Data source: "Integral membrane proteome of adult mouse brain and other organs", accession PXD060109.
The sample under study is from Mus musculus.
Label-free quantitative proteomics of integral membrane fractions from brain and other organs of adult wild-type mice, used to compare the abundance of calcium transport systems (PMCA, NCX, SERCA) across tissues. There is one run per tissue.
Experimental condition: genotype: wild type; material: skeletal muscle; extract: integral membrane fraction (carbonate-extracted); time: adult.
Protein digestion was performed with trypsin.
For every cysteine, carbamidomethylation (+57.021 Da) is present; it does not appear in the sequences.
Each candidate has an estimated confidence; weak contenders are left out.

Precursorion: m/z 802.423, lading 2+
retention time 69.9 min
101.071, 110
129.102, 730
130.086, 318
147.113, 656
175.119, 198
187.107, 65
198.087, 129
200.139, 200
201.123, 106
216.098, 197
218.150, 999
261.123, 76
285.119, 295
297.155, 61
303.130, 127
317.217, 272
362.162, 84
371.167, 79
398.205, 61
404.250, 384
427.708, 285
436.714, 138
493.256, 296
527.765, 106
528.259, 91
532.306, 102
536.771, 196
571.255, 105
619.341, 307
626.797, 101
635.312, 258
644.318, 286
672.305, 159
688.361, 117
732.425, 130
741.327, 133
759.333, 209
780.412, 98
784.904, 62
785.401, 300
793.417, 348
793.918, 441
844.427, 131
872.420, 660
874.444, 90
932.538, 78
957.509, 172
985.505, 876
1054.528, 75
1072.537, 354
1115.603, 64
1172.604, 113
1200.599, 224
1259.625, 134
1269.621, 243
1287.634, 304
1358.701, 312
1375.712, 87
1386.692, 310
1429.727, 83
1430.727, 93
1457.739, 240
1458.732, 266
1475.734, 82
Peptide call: [Formyl]-RGNNTTSLLSQSVAK
How sure: outside chance, 30%
Competing matches: RGNNT[Formyl]TSLLSQSVAK, outside chance, 30%
Localization is not certain.
Neutral mass: 1602.831 Da
Labelled peaks for the leading candidate: y1 at 147.113 | y2 at 218.150 | y3 at 317.217 | y4 at 404.250 | y5 at 532.306 | y6 at 619.341 | y7 at 732.425 | y9 at 932.538 | b5 at 571.255 | b6 at 672.305 | b7 at 759.333 | b8 at 872.420 | b8 2+ at 436.714 | b9 at 985.505 | b9 2+ at 493.256 | b10 at 1072.537 | b10 2+ at 536.771 | b11 at 1200.599 | b12 at 1287.634 | b12 2+ at 644.318 | b13 at 1386.692 | b14 at 1457.739 | y1-H2O at 129.102 | y1-NH3 at 130.086 | y2-H2O at 200.139 | y2-NH3 at 201.123 | b7-H2O at 741.327 | b7-H2O 2+ at 371.167 | b8-H2O 2+ at 427.708 | b10-H2O at 1054.528 | b10-H2O 2+ at 527.765 | b10-NH3 2+ at 528.259 | b12-H2O at 1269.621 | b12-H2O 2+ at 635.312 | a8 at 844.427 | a9 at 957.509 | a11 at 1172.604 | a12 at 1259.625 | a13 at 1358.701 | parent-H2O 2+ at 793.417 | int(SV) at 187.107 | int(NT-H2O) at 198.087 | int(NT) at 216.098 | int(SQS-H2O) at 285.119 | int(SQS) at 303.130 | Q immonium at 101.071 | parent-H2O 2+ 13C at 793.918 | b14 13C at 1458.732